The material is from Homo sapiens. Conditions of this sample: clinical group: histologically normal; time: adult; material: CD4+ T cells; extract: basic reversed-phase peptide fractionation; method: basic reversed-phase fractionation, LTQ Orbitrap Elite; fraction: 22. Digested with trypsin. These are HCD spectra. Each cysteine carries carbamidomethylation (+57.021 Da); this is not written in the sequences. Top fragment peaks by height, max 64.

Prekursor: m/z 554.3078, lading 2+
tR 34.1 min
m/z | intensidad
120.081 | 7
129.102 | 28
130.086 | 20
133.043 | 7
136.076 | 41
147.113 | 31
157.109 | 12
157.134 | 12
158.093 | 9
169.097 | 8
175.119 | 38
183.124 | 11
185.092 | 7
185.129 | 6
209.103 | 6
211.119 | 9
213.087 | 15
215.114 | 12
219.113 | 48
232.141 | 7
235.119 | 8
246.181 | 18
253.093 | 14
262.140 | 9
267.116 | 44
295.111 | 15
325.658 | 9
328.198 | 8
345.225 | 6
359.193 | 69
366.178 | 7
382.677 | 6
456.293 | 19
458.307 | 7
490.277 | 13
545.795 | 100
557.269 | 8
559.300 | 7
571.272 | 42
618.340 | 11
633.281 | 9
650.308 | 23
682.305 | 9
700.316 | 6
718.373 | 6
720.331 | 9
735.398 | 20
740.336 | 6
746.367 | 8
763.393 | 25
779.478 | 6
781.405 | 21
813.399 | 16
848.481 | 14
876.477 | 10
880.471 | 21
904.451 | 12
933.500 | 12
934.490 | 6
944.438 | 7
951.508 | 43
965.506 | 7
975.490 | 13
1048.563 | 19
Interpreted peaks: 133.043: imm C(cam) | 136.076: imm Y | 157.109: y1-H2O+ | 158.093: y1-NH3+ | 175.119: y1+ | 211.119: b2-NH3+ | 215.114: y2-NH3+ | 232.141: y2+ | 325.658: b5++ | 328.198: y3-NH3+ | 345.225: y3+ | 458.307: y4+ | 490.277: b4+ | 545.795: precursor-NH3++ | 618.340: y5+ | 633.281: b5-NH3+ | 650.308: b5+ | 735.398: a6+ | 746.367: b6-NH3+ | 763.393: b6+ | 781.405: y6+ | 848.481: a7+ | 876.477: b7+ | 880.471: y7+ | 933.500: b8+ | 934.490: y8-NH3+ | 951.508: y8+
Likeliest peptide: RAVYCIIGR
Match probability: 0.99
Other possibilities: none
Molecular formula: C48H82N16O12S
Theoretical neutral mass: 1106.6019 Da
Explained intensity: 46%
Bond coverage: 8 of 8
Protein: Nuclear pore complex protein Nup93 (NUP93, Q8N1F7)
Species: Homo sapiens
Order not shown by the fragments: none